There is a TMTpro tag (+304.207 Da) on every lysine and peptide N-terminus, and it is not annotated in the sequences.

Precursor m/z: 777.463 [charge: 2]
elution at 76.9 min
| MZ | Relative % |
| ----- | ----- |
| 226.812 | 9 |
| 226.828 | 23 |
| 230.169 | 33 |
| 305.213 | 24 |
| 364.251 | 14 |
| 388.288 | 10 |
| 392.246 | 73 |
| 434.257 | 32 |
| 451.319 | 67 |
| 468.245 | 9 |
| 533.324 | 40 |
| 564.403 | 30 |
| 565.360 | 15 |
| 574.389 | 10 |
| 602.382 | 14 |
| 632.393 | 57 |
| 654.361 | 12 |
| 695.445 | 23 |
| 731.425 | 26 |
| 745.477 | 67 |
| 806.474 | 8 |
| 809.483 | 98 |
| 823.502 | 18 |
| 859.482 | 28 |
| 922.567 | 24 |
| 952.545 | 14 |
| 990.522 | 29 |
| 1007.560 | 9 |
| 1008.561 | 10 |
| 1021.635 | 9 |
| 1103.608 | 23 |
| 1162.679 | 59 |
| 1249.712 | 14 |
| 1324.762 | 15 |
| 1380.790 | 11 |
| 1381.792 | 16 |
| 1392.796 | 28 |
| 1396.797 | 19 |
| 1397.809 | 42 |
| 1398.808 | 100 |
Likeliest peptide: SPLEQMLK - high
Chemical formula: C57[13C]14H122N12[15N]4O19S
Monoisotopic mass: 1552.9144 Da
Precursor neutral mass: 1552.911 Da
Peak assignments: 451.319 y1 +K, 564.403 y2 +L, 695.445 y3 +M, 823.502 y4 +Q, 952.545 y5 +E, 1162.679 y7 +PL, 392.246 b1 +S, 602.382 b3 +PL, 731.425 b4 +E, 859.482 b5 +Q, 990.522 b6 +M, 1103.608 b7 +L, 806.474 y4-NH3, 364.251 a1, 574.389 a3, 468.245 internal PLEQ, 305.213 whole tag
Likely interfering peptide: EVVLPFNK, charge 2, m/z 777.48; its peaks: 533.324 b2, 565.360 y2, 632.393 b3, 745.477 b4, 809.483 y4, 922.567 y5, 1021.635 y6

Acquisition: The sample was digested using trypsin. Run on Orbitrap Fusion Lumos.